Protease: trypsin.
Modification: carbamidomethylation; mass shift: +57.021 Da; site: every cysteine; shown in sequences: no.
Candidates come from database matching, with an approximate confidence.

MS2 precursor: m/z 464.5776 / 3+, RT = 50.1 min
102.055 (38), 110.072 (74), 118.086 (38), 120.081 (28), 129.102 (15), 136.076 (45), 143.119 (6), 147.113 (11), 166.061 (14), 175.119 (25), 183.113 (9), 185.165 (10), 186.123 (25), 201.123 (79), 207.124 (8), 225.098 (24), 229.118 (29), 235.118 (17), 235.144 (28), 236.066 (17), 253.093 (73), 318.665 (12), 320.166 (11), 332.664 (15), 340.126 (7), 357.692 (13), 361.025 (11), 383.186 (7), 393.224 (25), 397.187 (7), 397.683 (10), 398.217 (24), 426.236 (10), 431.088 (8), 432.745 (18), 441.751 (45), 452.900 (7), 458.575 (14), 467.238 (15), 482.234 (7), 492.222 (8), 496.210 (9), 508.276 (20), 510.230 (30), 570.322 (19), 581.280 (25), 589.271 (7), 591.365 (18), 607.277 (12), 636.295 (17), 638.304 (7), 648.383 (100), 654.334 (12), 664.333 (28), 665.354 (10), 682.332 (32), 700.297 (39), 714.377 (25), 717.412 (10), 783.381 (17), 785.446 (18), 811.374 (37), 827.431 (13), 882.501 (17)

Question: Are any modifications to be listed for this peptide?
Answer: Negative.

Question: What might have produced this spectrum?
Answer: DHSGIPHGGFVIR [confident]

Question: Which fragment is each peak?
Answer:
175.12: y1
591.37: y5
648.38: y6
785.45: y7
393.22: y7^2
882.50: y8
441.75: y8^2
570.32: y11^2
426.24: y12^3
253.09: b2
340.13: b3
510.23: b5
607.28: b6
492.22: b5-H2O
589.27: b6-H2O
225.10: a2
482.23: a5
458.58: precursor-H2O^3
110.07: H immonium
120.08: F immonium